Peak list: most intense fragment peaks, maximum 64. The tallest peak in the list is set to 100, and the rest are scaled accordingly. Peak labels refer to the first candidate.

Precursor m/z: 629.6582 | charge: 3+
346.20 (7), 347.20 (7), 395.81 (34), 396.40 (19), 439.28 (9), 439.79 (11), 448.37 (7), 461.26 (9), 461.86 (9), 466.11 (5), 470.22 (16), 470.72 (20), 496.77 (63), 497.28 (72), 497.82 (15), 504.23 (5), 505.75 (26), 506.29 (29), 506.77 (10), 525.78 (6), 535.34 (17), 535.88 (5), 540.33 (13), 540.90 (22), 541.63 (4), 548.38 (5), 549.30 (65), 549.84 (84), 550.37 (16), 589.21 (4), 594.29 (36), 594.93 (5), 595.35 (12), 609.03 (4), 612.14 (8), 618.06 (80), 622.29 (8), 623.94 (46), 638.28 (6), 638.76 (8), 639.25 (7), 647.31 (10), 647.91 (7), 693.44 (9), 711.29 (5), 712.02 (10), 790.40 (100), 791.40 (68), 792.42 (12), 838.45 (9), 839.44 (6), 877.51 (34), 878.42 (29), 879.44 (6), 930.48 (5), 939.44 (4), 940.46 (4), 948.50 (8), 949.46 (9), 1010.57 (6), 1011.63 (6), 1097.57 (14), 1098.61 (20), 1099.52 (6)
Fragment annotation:
448.37	y(4)
535.34	y(5)
622.29	y(6)
693.44	y(7)
790.40	y(8)
395.81	y(8)²⁺
877.51	y(9)
439.28	y(9)²⁺
948.50	y(10)
647.31	y(13)²⁺
594.29	b(3)
838.45	b(5)
939.44	b(6)
1010.57	b(7)
505.75	b(7)²⁺
1097.57	b(8)
549.30	b(8)²⁺
930.48	y(10)-H2O
638.28	y(13)-H2O²⁺
540.33	b(8)-H2O²⁺
623.94	p-H2O³⁺
839.44	b(5) iso1
Call: [TMTpro]-SAMPFTASPASSTTAR
Certainty: high, 99%
PTMs: a TMTpro tag on the N-terminus | Monoisotopic mass: 1885.9529 Da | Precursor mass error: -0.0 ppm | Bond coverage: 9 of 15 | Measured neutral mass: 1885.953 Da | Order taken from the database: S1-M3, P4-F5, T13-R16

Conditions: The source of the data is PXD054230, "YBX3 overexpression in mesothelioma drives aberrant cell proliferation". The sample derives from Homo sapiens. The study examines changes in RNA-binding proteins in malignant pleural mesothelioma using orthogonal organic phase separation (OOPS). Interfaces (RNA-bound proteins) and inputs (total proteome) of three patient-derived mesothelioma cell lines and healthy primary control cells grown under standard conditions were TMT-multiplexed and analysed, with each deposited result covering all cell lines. Conditions of this sample: material: cultured cells; mixed conditions: mesothelioma patient-derived cell lines 7T, 8T, 13T and healthy primary control cells. Enzyme used for proteolysis: trypsin. Fragmentation by CID; spectra measured on Orbitrap Fusion Lumos. Fragment masses are of low resolution, good to about 0.5 m/z.